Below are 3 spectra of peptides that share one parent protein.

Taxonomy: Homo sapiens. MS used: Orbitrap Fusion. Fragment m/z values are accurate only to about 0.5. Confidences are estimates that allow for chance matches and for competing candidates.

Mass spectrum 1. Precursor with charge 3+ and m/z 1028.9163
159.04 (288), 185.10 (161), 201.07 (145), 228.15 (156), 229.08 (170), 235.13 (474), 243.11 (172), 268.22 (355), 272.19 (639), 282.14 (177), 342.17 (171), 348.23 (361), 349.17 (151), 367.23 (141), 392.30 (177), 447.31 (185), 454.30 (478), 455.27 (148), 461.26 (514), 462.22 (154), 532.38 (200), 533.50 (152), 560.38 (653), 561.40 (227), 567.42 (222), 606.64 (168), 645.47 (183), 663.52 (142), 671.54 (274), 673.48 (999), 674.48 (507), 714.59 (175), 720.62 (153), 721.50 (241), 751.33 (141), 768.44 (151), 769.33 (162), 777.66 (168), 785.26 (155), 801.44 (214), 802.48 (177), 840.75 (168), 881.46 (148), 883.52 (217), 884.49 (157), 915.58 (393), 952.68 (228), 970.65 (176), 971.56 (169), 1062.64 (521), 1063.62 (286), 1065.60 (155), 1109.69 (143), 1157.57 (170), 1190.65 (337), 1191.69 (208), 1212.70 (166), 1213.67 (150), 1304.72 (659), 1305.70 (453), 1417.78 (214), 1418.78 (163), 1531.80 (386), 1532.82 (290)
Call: VLPHLIPLSIENNLNLNQFNSFISVIK[+8.0142] (99%)
Fragment assignments: y2 +IK[+8.0142] = 268.22; y3 +V = 367.23; y4 +S = 454.30; y5 +I = 567.42; y6 +F = 714.59; y7 +S = 801.44; y8 +N = 915.58; y9 +F = 1062.64; y10 +Q = 1190.65; y11 +N = 1304.72; y12 +L = 1417.78; y13 +N = 1531.80; b4 = 447.31; b5 +L = 560.38; b6 +I = 673.48; b8 +PL = 883.52; b9 +S = 970.65; b11 +IE = 1212.70; b14^2+ +NNL = 777.66; b10-H2O = 1065.60; b14-H2O^2+ = 768.44; a2 = 185.10; a3 = 282.14; a6 = 645.47; y4 isotope = 455.27; b5 isotope = 561.40; b6 isotope = 674.48; b8 isotope = 884.49; y9 isotope = 1063.62; y10 isotope = 1191.69; b11 isotope = 1213.67; y11 isotope = 1305.70; y12 isotope = 1418.78; y13 isotope = 1532.82

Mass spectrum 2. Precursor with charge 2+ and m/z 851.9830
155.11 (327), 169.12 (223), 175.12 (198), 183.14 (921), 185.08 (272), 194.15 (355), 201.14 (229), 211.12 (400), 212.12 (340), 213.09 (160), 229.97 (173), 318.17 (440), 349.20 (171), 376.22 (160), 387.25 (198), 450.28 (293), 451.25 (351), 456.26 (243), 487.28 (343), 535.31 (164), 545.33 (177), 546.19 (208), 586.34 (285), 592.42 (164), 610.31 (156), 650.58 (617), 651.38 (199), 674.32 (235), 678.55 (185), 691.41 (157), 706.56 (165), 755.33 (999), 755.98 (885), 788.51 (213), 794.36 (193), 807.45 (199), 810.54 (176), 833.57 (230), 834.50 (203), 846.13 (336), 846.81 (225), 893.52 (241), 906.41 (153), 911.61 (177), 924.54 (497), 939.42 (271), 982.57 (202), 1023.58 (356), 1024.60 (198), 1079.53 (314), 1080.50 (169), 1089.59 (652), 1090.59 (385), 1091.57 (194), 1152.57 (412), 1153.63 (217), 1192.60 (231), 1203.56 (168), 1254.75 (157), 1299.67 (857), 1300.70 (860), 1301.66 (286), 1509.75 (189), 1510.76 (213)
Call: GK[+8.0142]PIFEVNK[+8.0142]QDIYK[+8.0142] (99%)
Fragment assignments: y1 +K[+8.0142] = 155.11; y2 +Y = 318.17; y4 +DI = 546.19; y5 +Q = 674.32; y6 +K[+8.0142] = 810.54; y7 +N = 924.54; y8 +V = 1023.58; y9 +E = 1152.57; y10 +F = 1299.67; y10^2+ = 650.58; y12 +PI = 1509.75; y12^2+ = 755.33; b2 +GK[+8.0142] = 194.15; b8 = 893.52; y7-H2O = 906.41; b4-NH3 = 387.25; b11-H2O = 1254.75; a4 = 376.22; y8 isotope = 1024.60; y9 isotope = 1153.63; y10 isotope = 1300.70; y12 isotope = 1510.76

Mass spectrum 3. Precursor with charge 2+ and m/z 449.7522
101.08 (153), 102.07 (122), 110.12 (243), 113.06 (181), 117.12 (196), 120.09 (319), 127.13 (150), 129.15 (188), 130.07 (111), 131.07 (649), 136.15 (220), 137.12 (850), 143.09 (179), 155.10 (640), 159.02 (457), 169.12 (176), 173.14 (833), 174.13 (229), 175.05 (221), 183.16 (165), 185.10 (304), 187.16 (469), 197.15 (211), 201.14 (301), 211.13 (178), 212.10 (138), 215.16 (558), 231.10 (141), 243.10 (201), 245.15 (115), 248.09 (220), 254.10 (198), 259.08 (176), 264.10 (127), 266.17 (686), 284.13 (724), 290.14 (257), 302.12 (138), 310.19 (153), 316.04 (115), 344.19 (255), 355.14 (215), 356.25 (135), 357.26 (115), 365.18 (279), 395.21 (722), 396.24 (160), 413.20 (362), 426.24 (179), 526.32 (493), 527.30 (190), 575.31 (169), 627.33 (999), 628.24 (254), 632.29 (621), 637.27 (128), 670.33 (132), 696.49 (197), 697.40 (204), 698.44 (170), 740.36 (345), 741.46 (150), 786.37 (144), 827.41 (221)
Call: ASLTLEEK[+8.0142] (99%)
Fragment assignments: y1 +K[+8.0142] = 155.10; y2 +E = 284.13; y3 +E = 413.20; y4 +L = 526.32; y5 +T = 627.33; y6 +L = 740.36; y7 +S = 827.41; b2 +AS = 159.02; y1-H2O = 137.12; b3-H2O = 254.10; b4-H2O = 355.14; a2 = 131.07; y4 isotope = 527.30; y5 isotope = 628.24; y6 isotope = 741.46

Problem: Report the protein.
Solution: SCY1-like protein 2 (SCYL2, Q6P3W7).

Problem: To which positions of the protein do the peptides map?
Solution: GKPIFEVNKQDIYK (263-276), VLPHLIPLSIENNLNLNQFNSFISVIK (570-596), ASLTLEEK (676-683).

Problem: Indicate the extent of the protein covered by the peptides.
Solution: Coverage 5% (49/929 residues).